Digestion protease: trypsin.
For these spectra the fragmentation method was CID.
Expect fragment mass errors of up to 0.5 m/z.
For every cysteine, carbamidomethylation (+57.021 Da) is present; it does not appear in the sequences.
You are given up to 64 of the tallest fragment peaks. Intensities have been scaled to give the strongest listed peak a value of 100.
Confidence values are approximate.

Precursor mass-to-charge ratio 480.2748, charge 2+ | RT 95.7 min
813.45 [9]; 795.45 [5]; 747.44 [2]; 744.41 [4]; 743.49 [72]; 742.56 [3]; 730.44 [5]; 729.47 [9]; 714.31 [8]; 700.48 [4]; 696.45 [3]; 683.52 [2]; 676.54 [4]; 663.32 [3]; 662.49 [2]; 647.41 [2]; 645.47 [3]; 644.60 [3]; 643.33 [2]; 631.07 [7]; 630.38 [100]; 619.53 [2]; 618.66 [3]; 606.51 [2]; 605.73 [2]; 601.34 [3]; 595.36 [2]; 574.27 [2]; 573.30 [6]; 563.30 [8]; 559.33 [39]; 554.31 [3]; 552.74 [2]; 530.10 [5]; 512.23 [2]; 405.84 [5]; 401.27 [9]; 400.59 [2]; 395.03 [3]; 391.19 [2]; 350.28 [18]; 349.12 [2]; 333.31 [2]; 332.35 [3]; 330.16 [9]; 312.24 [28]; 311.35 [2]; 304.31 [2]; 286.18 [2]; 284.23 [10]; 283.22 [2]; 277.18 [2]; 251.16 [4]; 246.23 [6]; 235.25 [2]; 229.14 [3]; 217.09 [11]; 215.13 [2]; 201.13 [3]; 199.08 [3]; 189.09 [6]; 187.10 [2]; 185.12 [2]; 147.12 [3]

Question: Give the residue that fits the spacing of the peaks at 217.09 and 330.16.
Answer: Difference 113.07, in line with leucine or isoleucine (L/I) (residue mass 113.08).

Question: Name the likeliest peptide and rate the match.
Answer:
#1 DTLAEALVK (confident, 99%)

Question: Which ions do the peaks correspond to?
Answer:
147.12 y1
189.09 a2
199.08 b2-H2O
217.09 b2
229.14 y2-NH3
246.23 y2
312.24 b3-H2O
330.16 b3
401.27 b4
512.23 b5-H2O
559.33 y5
573.30 a6
601.34 b6
630.38 y6
696.45 b7-H2O
714.31 b7
743.49 y7
744.41 y7 M+1
795.45 b8-H2O
813.45 b8

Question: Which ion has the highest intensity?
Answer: At m/z 630.38: y6, corresponding to the last 6 residues (AEALVK), charge 1+.

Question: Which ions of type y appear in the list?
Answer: y1, y2, y5, y6 and y7.

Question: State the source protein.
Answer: Adventurous gliding motility protein S (aglS, Q6MPL2, Bdellovibrio bacteriovorus), residues 112 to 120.